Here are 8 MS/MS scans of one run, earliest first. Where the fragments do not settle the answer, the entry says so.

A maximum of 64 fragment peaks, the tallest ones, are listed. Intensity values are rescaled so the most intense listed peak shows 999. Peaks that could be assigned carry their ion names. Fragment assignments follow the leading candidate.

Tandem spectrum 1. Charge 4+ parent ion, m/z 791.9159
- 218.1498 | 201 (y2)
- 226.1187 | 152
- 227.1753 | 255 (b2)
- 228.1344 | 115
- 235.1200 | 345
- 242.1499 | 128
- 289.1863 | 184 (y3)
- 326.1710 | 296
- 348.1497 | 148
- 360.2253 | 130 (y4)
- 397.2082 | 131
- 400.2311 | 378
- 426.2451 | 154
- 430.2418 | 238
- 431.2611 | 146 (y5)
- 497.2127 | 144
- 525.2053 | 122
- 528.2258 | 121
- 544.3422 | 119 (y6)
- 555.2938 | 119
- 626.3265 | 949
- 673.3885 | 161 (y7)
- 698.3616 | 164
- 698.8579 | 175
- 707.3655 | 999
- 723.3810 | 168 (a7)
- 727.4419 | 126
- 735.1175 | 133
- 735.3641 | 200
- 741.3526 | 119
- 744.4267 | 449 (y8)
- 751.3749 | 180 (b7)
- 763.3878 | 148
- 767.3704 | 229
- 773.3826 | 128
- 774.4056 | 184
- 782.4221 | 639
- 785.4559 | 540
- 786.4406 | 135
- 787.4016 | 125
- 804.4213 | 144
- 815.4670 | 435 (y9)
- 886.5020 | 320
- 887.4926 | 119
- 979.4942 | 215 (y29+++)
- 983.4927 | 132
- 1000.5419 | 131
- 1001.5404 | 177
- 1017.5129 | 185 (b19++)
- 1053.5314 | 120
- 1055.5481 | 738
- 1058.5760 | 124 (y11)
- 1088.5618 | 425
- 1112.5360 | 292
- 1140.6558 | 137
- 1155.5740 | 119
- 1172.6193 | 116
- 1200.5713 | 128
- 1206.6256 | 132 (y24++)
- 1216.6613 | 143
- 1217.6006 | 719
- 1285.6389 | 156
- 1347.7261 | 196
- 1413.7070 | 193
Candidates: {"ILSDANHPLVQRVDTMDGAADKAAELAAAAK at M+2": "90%"}
Mods: none
Formula: C134H224N40O46S
Explained intensity: 20%
Protein's organism: Streptomyces peucetius

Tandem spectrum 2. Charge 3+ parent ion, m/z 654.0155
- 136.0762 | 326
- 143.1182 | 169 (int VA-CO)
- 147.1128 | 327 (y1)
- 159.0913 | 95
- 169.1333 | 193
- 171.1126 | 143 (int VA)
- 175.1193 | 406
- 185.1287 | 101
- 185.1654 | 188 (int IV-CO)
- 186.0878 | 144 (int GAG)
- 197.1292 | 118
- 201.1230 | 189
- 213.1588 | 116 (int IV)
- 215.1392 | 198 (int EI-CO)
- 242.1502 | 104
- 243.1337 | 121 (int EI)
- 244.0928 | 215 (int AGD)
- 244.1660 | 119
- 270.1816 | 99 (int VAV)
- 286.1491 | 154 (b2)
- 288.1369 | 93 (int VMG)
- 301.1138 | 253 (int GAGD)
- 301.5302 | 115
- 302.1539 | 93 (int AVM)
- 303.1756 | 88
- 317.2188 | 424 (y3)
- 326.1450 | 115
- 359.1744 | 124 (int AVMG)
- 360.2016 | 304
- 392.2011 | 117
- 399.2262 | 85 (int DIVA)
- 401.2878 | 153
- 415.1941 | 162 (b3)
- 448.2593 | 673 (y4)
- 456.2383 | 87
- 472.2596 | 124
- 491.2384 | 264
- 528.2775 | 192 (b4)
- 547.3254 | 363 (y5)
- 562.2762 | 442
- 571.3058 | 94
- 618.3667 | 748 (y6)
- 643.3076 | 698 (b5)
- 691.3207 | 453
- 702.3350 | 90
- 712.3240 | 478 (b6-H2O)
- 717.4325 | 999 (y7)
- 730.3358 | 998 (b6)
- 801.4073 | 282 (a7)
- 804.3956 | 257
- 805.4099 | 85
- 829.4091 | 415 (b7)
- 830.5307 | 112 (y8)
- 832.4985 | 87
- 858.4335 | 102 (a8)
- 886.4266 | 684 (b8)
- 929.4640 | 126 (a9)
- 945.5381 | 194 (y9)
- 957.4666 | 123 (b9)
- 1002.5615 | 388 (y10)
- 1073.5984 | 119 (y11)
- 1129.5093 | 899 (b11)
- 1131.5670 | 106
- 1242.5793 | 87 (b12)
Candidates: {"REEIDSVGAGDIVAVMGLK at M+1": "99%"}
Mods: none
Formula: C83H143N23O29S
Explained intensity: 72%
Protein's organism: Streptomyces peucetius

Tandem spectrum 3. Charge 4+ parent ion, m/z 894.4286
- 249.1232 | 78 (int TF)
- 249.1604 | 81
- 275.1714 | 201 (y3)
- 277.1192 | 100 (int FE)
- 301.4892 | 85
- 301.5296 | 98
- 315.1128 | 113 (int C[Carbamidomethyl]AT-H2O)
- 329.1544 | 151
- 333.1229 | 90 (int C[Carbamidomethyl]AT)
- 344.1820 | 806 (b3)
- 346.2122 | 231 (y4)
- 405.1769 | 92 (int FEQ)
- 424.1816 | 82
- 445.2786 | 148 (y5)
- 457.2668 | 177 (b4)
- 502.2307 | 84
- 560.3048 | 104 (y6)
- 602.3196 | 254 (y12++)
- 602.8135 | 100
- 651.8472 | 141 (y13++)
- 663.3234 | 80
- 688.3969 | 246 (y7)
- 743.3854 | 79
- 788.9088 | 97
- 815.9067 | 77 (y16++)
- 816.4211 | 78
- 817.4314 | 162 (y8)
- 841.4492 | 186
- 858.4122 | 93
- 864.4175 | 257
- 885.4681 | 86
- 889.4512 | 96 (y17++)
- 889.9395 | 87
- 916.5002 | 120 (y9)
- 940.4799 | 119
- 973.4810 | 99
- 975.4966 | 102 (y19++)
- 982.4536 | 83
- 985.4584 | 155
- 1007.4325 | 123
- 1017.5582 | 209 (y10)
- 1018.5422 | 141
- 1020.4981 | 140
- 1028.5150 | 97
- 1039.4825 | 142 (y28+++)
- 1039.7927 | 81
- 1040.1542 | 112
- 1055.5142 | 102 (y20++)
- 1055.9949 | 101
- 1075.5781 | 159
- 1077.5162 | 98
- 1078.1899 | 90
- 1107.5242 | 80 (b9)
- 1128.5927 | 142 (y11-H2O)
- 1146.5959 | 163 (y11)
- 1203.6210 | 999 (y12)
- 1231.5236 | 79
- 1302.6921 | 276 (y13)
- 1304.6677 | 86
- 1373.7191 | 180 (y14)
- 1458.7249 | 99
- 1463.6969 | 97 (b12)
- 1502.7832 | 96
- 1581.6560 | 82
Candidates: {"TLELYEDSRC[Carbamidomethyl]PVC[Carbamidomethyl]ATFEQAVGETVEKDVAAGK at M+2": "95%"}
Mods: carbamidomethylation on C10 and carbamidomethylation on C13
Formula: C152H242N40O55S2
Explained intensity: 60%

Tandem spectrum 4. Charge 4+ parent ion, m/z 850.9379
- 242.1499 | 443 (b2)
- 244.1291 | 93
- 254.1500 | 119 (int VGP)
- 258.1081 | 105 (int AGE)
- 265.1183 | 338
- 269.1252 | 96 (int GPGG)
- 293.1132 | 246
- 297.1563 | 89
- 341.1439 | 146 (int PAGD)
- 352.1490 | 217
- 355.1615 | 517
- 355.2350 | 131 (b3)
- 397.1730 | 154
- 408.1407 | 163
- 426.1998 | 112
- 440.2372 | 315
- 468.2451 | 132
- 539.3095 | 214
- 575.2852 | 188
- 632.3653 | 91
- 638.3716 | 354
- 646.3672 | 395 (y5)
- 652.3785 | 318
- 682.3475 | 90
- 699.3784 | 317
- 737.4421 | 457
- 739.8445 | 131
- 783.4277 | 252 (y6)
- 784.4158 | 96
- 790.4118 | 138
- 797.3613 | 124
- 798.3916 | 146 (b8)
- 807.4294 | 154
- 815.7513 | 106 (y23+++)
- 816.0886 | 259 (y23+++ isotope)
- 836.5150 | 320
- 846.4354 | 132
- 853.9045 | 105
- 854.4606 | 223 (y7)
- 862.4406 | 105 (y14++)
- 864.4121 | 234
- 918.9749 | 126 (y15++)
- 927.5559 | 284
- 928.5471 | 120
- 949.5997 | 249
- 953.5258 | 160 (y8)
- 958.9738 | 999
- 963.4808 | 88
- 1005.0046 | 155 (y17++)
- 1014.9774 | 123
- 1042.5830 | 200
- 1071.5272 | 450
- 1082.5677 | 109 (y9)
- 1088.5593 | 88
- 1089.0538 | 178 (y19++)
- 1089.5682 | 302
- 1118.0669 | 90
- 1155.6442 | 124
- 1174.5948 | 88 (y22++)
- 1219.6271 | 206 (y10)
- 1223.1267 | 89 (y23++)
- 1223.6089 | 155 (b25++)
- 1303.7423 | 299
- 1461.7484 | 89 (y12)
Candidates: {"IQLAGEGEVGPGGGPAGDLYVEIHEVAHPVFQR at M+2": "99%"}
Mods: none
Formula: C152H232N42O47
Explained intensity: 30%
Protein's organism: Streptomyces peucetius

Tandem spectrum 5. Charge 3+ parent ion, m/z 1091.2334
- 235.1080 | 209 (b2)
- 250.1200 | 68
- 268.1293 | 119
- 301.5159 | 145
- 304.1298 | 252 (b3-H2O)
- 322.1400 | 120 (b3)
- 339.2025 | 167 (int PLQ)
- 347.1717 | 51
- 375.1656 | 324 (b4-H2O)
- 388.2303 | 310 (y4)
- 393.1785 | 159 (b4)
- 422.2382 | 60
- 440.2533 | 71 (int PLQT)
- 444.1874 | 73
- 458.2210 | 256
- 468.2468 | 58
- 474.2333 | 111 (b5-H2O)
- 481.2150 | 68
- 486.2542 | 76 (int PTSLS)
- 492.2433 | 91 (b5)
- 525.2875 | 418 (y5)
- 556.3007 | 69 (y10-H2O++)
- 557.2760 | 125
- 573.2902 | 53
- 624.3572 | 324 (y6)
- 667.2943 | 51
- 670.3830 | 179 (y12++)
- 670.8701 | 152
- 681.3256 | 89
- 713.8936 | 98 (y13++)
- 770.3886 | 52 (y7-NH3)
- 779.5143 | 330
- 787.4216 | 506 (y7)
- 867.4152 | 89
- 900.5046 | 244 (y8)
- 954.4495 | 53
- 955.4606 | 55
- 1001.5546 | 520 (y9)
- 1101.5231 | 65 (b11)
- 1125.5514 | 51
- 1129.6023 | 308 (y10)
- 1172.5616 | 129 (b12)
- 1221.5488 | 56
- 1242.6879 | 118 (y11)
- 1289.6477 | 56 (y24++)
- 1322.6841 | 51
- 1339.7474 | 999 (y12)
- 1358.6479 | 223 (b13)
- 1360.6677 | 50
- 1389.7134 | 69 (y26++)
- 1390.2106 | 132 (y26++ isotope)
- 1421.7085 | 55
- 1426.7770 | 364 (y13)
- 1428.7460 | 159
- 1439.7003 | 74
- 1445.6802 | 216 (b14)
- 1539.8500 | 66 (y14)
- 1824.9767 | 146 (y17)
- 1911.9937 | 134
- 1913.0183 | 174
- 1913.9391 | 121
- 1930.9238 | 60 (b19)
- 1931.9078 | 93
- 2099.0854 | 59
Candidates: {"SFSAVSITGNHAWSPTSLSPLQTLYVHGGVR at M+2": "99%"}
Mods: none
Formula: C147H225N41O44
Explained intensity: 71%
Protein's organism: Streptomyces peucetius

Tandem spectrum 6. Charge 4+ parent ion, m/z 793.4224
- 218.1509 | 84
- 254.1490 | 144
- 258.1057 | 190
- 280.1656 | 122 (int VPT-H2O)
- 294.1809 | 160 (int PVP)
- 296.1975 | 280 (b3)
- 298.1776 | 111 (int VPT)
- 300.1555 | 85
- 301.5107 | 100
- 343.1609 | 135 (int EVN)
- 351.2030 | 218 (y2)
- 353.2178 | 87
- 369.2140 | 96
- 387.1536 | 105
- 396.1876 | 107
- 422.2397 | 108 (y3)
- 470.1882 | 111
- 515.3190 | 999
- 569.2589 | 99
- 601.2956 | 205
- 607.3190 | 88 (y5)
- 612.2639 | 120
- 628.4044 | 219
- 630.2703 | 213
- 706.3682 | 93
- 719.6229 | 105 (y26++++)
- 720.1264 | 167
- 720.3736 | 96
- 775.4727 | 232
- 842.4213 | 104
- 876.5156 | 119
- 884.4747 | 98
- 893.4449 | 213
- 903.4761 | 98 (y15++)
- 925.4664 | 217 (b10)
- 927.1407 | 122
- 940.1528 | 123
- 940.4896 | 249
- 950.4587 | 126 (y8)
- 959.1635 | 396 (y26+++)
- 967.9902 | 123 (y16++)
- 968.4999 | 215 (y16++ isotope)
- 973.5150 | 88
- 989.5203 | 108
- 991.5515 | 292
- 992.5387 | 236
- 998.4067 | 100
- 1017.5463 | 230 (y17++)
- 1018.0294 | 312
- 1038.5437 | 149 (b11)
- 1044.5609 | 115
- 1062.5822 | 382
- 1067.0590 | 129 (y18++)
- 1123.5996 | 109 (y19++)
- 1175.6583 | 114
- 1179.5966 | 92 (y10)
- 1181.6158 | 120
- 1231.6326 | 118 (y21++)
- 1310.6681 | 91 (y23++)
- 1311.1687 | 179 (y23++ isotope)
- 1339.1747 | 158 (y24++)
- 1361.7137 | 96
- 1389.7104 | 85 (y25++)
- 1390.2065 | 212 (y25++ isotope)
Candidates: {"VPVPTGSATDLVVELEREVTKDEVNAAFK[Carbamidomethyl]": "50%"}

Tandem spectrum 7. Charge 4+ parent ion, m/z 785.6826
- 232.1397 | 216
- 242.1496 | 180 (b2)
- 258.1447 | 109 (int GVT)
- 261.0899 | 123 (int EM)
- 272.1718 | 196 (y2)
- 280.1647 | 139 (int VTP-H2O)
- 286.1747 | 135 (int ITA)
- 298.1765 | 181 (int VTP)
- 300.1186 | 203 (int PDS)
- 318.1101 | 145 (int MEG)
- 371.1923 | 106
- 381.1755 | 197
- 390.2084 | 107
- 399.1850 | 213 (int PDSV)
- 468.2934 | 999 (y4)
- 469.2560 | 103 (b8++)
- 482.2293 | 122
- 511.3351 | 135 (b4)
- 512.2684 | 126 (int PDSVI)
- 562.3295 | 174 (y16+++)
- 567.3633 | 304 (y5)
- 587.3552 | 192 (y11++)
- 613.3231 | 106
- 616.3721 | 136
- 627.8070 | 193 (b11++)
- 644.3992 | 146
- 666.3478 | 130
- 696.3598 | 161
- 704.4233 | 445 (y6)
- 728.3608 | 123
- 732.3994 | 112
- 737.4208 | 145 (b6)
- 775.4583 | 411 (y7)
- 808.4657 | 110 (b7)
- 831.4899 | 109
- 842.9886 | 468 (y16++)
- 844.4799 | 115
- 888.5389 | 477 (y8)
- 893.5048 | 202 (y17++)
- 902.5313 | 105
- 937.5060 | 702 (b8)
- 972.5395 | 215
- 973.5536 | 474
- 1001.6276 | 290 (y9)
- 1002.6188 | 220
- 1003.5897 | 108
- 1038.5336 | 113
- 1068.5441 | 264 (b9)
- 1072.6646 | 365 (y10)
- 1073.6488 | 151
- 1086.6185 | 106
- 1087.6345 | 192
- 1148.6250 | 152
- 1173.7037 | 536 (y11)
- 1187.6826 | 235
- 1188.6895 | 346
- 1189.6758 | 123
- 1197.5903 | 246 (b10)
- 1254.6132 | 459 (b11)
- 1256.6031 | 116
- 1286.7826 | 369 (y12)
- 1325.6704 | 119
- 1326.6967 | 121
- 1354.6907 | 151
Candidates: {"LQLRPEAEMEGVTPDSVITAILAHVPVPR at M+1": "99%"}
Mods: none
Formula: C139H232N38O42S
Explained intensity: 65%

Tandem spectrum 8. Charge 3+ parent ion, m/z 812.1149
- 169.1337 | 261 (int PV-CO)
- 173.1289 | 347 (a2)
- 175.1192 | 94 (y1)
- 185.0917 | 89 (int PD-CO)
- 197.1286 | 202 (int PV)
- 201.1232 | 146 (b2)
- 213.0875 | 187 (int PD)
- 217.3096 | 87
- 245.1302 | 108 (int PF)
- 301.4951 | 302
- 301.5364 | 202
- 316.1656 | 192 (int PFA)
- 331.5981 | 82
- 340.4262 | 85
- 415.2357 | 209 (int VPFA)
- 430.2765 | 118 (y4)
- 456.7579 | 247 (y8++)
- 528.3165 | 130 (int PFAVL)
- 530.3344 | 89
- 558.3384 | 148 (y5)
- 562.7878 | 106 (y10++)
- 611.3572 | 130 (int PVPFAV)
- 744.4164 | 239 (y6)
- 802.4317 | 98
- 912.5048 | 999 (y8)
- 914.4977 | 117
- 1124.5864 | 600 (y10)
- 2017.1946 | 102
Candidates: {"SLPVPFAVLAGAWPDPAWQAALR at M+1": "90%"}
Mods: none
Formula: C117H173N29O28
Explained intensity: 80%

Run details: Sample from Streptomyces peucetius subsp. caesius. Protease: trypsin. How were the spectra acquired? On Q Exactive HF, using HCD.